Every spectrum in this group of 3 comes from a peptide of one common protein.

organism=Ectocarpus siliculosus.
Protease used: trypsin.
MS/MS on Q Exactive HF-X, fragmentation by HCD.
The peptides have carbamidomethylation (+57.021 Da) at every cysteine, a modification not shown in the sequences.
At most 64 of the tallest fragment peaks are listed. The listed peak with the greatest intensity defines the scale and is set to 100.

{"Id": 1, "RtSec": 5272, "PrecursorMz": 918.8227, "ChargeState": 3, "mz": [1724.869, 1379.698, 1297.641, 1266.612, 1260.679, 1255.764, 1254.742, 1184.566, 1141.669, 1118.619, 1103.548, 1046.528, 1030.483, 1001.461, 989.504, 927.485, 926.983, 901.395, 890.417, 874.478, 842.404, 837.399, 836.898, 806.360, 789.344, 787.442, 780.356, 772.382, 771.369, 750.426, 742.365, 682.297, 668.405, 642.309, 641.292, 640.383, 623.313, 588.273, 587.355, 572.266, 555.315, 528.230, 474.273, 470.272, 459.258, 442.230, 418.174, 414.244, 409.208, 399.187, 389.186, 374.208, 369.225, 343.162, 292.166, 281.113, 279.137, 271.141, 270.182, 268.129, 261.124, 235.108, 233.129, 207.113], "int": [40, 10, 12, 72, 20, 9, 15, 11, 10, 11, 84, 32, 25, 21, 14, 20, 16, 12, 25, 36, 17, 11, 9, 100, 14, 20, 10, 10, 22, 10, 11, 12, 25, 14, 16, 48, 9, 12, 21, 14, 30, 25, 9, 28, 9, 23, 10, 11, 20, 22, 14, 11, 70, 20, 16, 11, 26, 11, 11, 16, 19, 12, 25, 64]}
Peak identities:
m/z 369.23: y3+ +PPR
m/z 470.27: y4+ +T
m/z 640.38: y6+ +GL
m/z 787.44: y7+ +F
m/z 874.48: y8+ +S
m/z 989.50: y9+ +D
m/z 1046.53: y10+ +G
m/z 1103.55: y11+ +G
m/z 1266.61: y12+ +Y
m/z 1379.70: y13+ +I
m/z 1724.87: y16+ +PTF
m/z 926.98: y17++ +K
m/z 1260.68: y24++
m/z 235.11: b2+ +SF
m/z 207.11: a2+
m/z 270.18: internal GVL
m/z 343.16: internal PSTG
m/z 442.23: internal PSTGV
m/z 459.26: internal PTFI
m/z 474.27: internal KPTF
m/z 555.32: internal PSTGVL
m/z 927.49: y17++ M+1
Peptide call: SFPSTGVLIKPTFIYGGDSFGLTPPR
Certainty: firm

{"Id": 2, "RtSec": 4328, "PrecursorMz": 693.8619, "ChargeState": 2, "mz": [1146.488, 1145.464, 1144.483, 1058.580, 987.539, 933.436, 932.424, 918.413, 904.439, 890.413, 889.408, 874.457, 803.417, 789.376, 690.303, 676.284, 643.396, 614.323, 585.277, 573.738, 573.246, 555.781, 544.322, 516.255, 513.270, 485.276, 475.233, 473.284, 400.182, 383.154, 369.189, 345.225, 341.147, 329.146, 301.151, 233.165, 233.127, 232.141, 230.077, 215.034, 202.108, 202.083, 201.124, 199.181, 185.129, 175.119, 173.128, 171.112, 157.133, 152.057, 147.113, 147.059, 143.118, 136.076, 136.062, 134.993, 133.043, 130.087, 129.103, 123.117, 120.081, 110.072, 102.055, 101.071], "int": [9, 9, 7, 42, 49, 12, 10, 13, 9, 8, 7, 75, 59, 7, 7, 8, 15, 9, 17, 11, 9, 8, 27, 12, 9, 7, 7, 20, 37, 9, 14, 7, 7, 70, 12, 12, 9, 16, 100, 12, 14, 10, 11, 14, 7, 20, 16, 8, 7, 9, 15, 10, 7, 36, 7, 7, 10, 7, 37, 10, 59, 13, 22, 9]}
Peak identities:
m/z 175.12: y1+ +R
m/z 232.14: y2+ +G
m/z 345.23: y3+ +L
m/z 473.28: y5+ +GA
m/z 544.32: y6+ +A
m/z 643.40: y7+ +V
m/z 803.42: y8+ +C
m/z 874.46: y9+ +A
m/z 987.54: y10+ +L
m/z 1058.58: y11+ +A
m/z 230.08: b2+ +DN
m/z 329.15: b3+ +V
m/z 400.18: b4+ +A
m/z 513.27: b5+ +L
m/z 383.15: b4-NH3+
m/z 202.08: a2+
m/z 301.15: a3+
m/z 485.28: a5+
m/z 143.12: internal VA-CO
m/z 157.13: internal AL-CO
m/z 171.11: internal VA
m/z 185.13: internal AL
m/z 133.04: Imm-C(cam)
Peptide call: DNVALACVAGALGR
Certainty: firm

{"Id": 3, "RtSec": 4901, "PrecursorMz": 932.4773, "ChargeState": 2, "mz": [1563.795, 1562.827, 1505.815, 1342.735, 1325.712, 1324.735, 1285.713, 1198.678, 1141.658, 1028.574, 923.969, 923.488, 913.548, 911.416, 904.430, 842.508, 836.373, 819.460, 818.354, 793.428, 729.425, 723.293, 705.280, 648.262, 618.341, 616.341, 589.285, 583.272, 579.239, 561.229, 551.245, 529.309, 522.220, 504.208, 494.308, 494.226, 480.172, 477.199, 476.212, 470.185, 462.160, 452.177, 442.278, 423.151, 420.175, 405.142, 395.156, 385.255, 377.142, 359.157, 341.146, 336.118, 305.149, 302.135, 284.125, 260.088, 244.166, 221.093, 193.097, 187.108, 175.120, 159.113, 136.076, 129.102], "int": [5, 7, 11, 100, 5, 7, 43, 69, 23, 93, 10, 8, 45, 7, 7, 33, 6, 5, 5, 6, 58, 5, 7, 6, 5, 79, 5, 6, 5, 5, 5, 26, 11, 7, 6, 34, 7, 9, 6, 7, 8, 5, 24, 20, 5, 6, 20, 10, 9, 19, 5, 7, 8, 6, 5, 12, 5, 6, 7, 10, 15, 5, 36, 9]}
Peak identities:
m/z 175.12: y1+ +R
m/z 385.26: y3+ +PI
m/z 442.28: y4+ +G
m/z 529.31: y5+ +S
m/z 616.34: y6+ +S
m/z 729.43: y7+ +L
m/z 842.51: y8+ +L
m/z 913.55: y9+ +A
m/z 1028.57: y10+ +D
m/z 1141.66: y11+ +I
m/z 1198.68: y12+ +G
m/z 1285.71: y13+ +S
m/z 1342.74: y14+ +G
m/z 1562.83: y16+ +GY
m/z 187.11: b2+ +VS
m/z 302.14: b3+ +D
m/z 359.16: b4+ +G
m/z 522.22: b5+ +Y
m/z 579.24: b6+ +G
m/z 723.29: b8+ +SG
m/z 836.37: b9+ +I
m/z 1324.74: y14-H2O+
m/z 1325.71: y14-NH3+
m/z 284.13: b3-H2O+
m/z 341.15: b4-H2O+
m/z 504.21: b5-H2O+
m/z 561.23: b6-H2O+
m/z 648.26: b7-H2O+
m/z 705.28: b8-H2O+
m/z 159.11: a2+
m/z 494.23: a5+
m/z 551.25: a6+
m/z 923.97: precursor-NH3++
m/z 193.10: internal GY-CO
m/z 221.09: internal GY
m/z 260.09: internal SDG
m/z 336.12: internal DGY
m/z 423.15: internal SDGY
m/z 136.08: Imm-Y
Peptide call: VSDGYGSGIDALLSSGPIR
Certainty: firm

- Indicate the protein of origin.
  NAD(P)-binding domain-containing protein (Esi_0008_0138, D7G711).

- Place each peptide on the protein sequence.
  SFPSTGVLIKPTFIYGGDSFGLTPPR (244-269), VSDGYGSGIDALLSSGPIR (270-288), DNVALACVAGALGR (309-322).

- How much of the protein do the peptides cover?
  They cover 59 of 341 residues (17%).